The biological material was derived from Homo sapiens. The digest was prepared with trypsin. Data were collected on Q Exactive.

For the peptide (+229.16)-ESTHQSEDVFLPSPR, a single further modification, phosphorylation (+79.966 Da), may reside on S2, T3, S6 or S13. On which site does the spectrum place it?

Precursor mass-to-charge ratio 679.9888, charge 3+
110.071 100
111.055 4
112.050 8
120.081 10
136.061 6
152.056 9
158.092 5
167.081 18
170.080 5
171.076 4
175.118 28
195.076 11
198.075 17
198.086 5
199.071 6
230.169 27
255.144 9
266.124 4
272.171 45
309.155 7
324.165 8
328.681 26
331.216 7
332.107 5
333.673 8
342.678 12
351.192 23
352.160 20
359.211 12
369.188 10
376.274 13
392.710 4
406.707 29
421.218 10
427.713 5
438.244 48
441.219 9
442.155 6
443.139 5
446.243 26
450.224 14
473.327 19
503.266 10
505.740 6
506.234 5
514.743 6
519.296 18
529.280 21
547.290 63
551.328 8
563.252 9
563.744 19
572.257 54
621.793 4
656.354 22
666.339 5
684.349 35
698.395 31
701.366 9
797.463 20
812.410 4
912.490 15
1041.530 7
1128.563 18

The modification is located at S13, i.e. (+229.16)-ESTHQSEDVFLPS(+79.97)PR. ion(s): b6^2 at 450.224, b7^2 at 514.743 and b8^2 at 572.257 | fits: S13 | does not fit: S6. b3 at 547.290, b8^2 at 572.257 and b4 at 684.349 can be explained by S13 but not by T3. With the modification on S13 there is a fit to b3 at 547.290, b8^2 at 572.257 and b4 at 684.349; with it on S2 there is not.

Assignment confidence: confident, 99%
Peak labels: 110.071 (Imm-H) | 120.081 (Imm-F) | 158.092 (y1-NH3) | 175.118 (y1) | 230.169 (intact tag) | 255.144 (y2-NH3) | 266.124 (internal HQ) | 272.171 (y2) | 331.216 (a1) | 332.107 (internal SED) | 333.673 (b4-H2O^2) | 342.678 (b4^2) | 359.211 (b1) | 406.707 (b5^2) | 438.244 (y4-H3PO4) | 441.219 (b6-H2O^2) | 446.243 (b2) | 450.224 (b6^2) | 505.740 (y8^2) | 506.234 (b7-NH3^2) | 514.743 (b7^2) | 519.296 (a3) | 529.280 (b3-H2O) | 547.290 (b3) | 551.328 (y5-H3PO4) | 563.252 (b8-H2O^2) | 563.744 (b8-NH3^2) | 572.257 (b8^2) | 621.793 (b9^2) | 656.354 (a4) | 666.339 (b4-H2O) | 684.349 (b4) | 698.395 (y6-H3PO4) | 797.463 (y7-H3PO4) | 812.410 (b5) | 912.490 (y8-H3PO4) | 1041.530 (y9-H3PO4) | 1128.563 (y10-H3PO4)